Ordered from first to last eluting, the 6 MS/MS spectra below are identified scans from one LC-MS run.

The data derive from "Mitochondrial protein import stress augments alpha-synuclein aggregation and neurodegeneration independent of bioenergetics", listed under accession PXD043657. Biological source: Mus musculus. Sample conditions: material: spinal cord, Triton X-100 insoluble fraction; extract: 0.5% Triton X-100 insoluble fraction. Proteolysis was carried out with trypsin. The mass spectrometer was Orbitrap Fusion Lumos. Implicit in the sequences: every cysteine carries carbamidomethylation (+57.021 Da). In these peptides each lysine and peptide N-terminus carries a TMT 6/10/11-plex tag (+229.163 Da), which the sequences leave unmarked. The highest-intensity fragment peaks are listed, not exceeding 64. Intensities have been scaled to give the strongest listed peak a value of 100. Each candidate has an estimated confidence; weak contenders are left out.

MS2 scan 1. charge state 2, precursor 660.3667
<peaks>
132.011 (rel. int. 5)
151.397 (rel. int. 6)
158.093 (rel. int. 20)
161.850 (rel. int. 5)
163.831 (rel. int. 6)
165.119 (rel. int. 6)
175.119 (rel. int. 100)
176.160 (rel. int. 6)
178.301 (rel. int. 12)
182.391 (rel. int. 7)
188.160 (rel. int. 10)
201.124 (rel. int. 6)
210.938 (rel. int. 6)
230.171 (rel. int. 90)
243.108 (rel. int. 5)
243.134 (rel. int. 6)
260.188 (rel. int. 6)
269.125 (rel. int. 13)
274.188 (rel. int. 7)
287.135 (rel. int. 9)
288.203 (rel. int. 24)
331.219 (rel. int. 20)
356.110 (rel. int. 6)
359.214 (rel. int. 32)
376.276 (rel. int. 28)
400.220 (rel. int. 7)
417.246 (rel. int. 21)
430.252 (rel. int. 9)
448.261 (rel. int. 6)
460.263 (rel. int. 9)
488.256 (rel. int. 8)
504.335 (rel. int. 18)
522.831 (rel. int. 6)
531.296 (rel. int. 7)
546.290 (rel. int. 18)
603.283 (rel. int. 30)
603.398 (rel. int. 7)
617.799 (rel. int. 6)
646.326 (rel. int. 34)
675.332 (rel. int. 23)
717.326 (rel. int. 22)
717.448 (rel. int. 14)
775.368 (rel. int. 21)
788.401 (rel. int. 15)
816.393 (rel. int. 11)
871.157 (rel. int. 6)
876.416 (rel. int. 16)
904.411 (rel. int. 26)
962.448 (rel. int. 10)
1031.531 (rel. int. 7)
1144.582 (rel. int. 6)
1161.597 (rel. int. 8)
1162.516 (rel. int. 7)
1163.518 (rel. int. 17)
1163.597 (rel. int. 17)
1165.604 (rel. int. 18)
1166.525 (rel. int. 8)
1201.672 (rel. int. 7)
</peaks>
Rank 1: EEDNVQK 99%
Marked peaks:
m/z 376.28: y1
m/z 504.34: y2
m/z 603.40: y3
m/z 717.45: y4
m/z 359.21: b1
m/z 488.26: b2
m/z 603.28: b3
m/z 717.33: b4
m/z 816.39: b5
m/z 331.22: a1
m/z 460.26: a2
m/z 788.40: a5
m/z 230.17: cleaved tag
Apparently also in the isolation window: EATDEELER, charge 2, m/z 660.83; its peaks: y1 175.12, y3 417.25, b2 430.25, b3 531.30, y4 546.29, b4 646.33, y5 675.33, b5 775.37, b6 904.41, y8 962.45

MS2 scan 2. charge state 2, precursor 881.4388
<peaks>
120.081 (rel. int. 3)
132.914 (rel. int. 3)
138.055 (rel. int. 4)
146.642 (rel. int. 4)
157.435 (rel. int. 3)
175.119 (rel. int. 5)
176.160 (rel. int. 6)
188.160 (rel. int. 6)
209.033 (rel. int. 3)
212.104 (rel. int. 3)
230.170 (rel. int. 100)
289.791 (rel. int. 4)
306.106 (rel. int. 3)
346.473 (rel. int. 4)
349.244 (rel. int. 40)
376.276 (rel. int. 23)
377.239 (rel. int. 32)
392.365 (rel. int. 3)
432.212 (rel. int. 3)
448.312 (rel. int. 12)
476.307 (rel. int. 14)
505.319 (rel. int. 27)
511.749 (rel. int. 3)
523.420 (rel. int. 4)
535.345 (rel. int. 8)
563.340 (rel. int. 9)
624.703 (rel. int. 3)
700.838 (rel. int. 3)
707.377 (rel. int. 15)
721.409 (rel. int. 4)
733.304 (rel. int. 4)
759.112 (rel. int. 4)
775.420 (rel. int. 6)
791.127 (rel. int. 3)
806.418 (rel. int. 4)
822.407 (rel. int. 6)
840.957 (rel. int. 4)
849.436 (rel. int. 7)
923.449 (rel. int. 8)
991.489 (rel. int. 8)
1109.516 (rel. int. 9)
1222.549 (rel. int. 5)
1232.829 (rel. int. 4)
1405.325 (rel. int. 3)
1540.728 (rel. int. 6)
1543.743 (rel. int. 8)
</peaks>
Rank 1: FVSM[Oxidation]ETDSDEK 99%
Marked peaks:
m/z 376.28: y1
m/z 505.32: y2
m/z 707.38: y4
m/z 822.41: y5
m/z 923.45: y6
m/z 377.24: b1
m/z 476.31: b2
m/z 563.34: b3
m/z 775.42: b5-CH4SO
m/z 991.49: b7-CH4SO
m/z 349.24: a1
m/z 448.31: a2
m/z 535.35: a3
m/z 849.44: precursor-CH4SO++
m/z 120.08: Imm-F
m/z 230.17: cleaved tag

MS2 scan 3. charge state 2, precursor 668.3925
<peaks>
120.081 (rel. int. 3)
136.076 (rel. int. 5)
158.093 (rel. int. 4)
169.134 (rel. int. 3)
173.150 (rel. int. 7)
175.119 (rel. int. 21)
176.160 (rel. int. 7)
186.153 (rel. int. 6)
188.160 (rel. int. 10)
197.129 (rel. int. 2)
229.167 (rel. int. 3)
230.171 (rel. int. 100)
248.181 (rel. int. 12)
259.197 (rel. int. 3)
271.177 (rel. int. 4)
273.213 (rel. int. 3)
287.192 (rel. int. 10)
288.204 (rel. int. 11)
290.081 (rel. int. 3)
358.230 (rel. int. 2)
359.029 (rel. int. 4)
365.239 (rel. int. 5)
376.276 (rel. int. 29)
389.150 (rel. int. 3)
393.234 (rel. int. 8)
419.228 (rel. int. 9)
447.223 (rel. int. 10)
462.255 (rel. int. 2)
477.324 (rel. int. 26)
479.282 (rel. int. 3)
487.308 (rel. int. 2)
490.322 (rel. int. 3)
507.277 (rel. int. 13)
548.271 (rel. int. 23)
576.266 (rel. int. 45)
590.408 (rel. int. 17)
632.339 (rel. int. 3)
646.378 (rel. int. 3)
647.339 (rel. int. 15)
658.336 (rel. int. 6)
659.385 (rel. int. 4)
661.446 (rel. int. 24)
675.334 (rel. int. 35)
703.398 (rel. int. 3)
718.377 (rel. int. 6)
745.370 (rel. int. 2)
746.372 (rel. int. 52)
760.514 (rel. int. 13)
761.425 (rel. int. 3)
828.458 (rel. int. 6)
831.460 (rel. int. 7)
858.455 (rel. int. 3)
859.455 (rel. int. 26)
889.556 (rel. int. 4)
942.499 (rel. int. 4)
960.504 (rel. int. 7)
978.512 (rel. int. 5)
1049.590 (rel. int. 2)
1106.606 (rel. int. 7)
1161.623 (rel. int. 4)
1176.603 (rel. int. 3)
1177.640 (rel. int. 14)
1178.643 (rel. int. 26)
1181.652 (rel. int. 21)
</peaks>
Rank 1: GCEVALTK 99%
Marked peaks:
m/z 376.28: y1
m/z 477.32: y2
m/z 590.41: y3
m/z 661.45: y4
m/z 760.51: y5
m/z 889.56: y6
m/z 1049.59: y7
m/z 287.19: b1
m/z 447.22: b2
m/z 576.27: b3
m/z 675.33: b4
m/z 746.37: b5
m/z 859.46: b6
m/z 960.50: b7
m/z 942.50: b7-H2O
m/z 259.20: a1
m/z 419.23: a2
m/z 548.27: a3
m/z 647.34: a4
m/z 718.38: a5
m/z 831.46: a6
m/z 659.39: precursor-H2O++
m/z 290.08: internal-CE
m/z 389.15: internal-CEV
m/z 230.17: cleaved tag

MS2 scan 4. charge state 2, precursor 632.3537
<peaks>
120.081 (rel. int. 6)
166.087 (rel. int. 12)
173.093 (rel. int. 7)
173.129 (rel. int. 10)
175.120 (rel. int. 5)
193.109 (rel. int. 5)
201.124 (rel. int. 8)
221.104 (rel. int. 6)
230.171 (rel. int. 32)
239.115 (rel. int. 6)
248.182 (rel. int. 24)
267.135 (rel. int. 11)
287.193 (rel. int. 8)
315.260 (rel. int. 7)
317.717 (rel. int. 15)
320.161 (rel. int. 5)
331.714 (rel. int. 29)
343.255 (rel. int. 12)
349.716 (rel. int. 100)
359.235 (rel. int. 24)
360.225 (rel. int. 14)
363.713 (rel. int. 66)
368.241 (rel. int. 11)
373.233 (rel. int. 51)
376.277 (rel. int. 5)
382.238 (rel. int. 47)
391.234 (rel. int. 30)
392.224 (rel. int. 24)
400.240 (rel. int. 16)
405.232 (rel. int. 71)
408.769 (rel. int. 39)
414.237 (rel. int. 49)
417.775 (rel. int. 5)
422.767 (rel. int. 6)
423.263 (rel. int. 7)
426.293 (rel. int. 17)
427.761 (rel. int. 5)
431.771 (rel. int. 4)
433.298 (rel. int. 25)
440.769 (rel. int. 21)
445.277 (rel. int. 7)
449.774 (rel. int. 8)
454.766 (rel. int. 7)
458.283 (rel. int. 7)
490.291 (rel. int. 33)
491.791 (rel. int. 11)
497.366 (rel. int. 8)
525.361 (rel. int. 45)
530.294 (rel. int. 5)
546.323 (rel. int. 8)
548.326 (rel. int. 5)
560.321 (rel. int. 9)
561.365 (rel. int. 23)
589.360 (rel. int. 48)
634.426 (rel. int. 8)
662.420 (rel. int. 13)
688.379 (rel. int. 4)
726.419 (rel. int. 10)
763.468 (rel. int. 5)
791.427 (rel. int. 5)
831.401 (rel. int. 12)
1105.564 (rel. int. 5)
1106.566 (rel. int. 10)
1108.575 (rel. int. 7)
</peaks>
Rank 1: GWGWDGK 90%
Marked peaks:
m/z 376.28: y1
m/z 433.30: y2
m/z 548.33: y3
m/z 791.43: y5
m/z 287.19: b1
m/z 530.29: b3
m/z 831.40: b5
m/z 445.28: a2
m/z 230.17: cleaved tag

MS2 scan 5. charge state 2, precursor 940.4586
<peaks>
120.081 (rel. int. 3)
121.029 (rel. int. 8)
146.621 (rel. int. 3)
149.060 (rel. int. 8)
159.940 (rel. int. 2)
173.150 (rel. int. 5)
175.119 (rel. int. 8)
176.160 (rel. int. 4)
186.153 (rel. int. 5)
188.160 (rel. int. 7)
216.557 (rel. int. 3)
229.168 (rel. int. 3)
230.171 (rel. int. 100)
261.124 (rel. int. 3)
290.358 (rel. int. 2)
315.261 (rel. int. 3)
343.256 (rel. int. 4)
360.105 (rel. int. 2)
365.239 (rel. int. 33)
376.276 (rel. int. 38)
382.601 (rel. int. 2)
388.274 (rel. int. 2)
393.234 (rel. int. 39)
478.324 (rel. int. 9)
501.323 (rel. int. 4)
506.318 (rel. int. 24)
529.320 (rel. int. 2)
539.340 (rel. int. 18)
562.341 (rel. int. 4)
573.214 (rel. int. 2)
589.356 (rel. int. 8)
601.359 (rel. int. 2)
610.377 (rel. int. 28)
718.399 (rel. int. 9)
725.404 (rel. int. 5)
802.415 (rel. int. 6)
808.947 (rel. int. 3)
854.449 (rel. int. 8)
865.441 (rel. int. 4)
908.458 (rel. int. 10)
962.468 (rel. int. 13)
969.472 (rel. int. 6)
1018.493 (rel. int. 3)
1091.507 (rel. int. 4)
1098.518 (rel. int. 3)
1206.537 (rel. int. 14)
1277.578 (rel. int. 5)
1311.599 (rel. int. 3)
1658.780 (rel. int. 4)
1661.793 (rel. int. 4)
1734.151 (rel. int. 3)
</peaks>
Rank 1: YLM[Oxidation]EEDEDAYK 99%
Marked peaks:
m/z 376.28: y1
m/z 539.34: y2
m/z 610.38: y3
m/z 725.40: y4
m/z 854.45: y5
m/z 969.47: y6
m/z 1098.52: y7
m/z 393.23: b1
m/z 506.32: b2
m/z 589.36: b3-CH4SO
m/z 718.40: b4-CH4SO
m/z 962.47: b6-CH4SO
m/z 1091.51: b7-CH4SO
m/z 1206.54: b8-CH4SO
m/z 1277.58: b9-CH4SO
m/z 365.24: a1
m/z 478.32: a2
m/z 908.46: precursor-CH4SO++
m/z 360.11: internal-DED
m/z 230.17: cleaved tag

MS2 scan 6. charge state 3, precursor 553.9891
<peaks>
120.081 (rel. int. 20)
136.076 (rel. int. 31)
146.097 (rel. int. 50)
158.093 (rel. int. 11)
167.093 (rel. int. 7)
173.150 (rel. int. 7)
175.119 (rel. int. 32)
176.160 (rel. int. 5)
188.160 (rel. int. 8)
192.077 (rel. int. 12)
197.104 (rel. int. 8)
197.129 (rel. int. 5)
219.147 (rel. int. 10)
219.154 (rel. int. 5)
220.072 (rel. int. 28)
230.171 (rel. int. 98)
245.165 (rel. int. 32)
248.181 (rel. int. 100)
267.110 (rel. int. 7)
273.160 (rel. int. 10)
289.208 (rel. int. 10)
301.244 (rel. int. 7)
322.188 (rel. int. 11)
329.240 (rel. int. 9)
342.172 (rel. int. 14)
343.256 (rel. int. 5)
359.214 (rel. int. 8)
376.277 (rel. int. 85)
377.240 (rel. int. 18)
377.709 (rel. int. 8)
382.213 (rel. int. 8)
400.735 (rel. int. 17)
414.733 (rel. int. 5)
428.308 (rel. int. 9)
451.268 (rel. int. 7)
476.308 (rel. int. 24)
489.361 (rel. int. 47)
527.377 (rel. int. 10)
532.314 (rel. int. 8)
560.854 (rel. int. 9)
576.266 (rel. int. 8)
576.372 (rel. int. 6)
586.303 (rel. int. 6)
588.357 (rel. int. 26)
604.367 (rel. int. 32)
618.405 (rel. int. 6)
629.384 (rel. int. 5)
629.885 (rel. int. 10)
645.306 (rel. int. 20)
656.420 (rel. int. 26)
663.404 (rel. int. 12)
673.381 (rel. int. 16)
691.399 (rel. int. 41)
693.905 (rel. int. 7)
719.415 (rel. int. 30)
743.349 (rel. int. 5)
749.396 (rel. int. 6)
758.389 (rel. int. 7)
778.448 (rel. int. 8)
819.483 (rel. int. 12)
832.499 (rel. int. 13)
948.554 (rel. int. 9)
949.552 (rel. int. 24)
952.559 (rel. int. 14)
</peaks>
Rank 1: FVQSHLDDLK 99%
Marked peaks:
m/z 376.28: y1
m/z 489.36: y2
m/z 719.42: y4
m/z 832.50: y5
m/z 377.24: b1
m/z 476.31: b2
m/z 604.37: b3
m/z 691.40: b4
m/z 414.73: b5++
m/z 586.30: b8++
m/z 576.37: a3
m/z 663.40: a4
m/z 120.08: Imm-F
m/z 230.17: cleaved tag